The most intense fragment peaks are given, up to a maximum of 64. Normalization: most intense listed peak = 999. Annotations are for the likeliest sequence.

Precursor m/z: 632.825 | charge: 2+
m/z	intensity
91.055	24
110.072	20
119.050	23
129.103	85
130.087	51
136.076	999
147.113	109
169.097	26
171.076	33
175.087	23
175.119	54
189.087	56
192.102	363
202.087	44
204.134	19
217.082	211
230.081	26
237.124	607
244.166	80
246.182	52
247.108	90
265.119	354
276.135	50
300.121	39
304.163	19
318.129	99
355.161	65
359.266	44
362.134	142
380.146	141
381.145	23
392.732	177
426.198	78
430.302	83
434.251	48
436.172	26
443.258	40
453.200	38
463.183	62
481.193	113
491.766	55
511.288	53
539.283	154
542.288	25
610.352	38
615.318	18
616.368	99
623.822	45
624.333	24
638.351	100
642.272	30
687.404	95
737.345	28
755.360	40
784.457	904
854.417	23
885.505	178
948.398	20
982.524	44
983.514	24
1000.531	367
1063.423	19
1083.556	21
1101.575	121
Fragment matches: 129.103: y1-H2O, 130.087: y1-NH3, 136.076: imm(Y), 147.113: y1, 169.097: internal-PA, 189.087: internal-TD-CO, 217.082: internal-TD, 237.124: a2, 246.182: y2, 247.108: b2-H2O, 265.119: b2, 300.121: internal-TDT-H2O, 318.129: internal-TDT, 355.161: internal-PAGE, 359.266: y3, 362.134: b3-H2O, 380.146: b3, 381.145: b3 13C, 392.732: y8^2, 426.198: internal-PAGEA, 430.302: y4, 434.251: y9-H2O^2, 443.258: y9^2, 453.200: a4, 463.183: b4-H2O, 481.193: b4, 491.766: y10-H2O^2, 539.283: internal-PAGEAL, 542.288: y11-H2O^2, 616.368: y6, 623.822: precursor-H2O^2, 624.333: precursor-H2O^2 13C, 687.404: y7, 784.457: y8, 885.505: y9, 982.524: y10-H2O, 983.514: y10-NH3, 1000.531: y10, 1101.575: y11
Proposed sequence: YTDTPAGEALVK (99%)
Matched intensity: 83%; Backbone bonds with an ion: 10 of 11; From protein: Phosphoenolpyruvate carboxykinase (ATP) (pckA, Q7NA45); Location: 523-534; Precursor neutral mass: 1263.635 Da

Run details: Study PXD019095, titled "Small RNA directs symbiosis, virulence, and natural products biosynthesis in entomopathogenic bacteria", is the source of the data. Sampled organism(s): Photorhabdus laumondii. The proteins were cleaved with trypsin. Run on Q Exactive.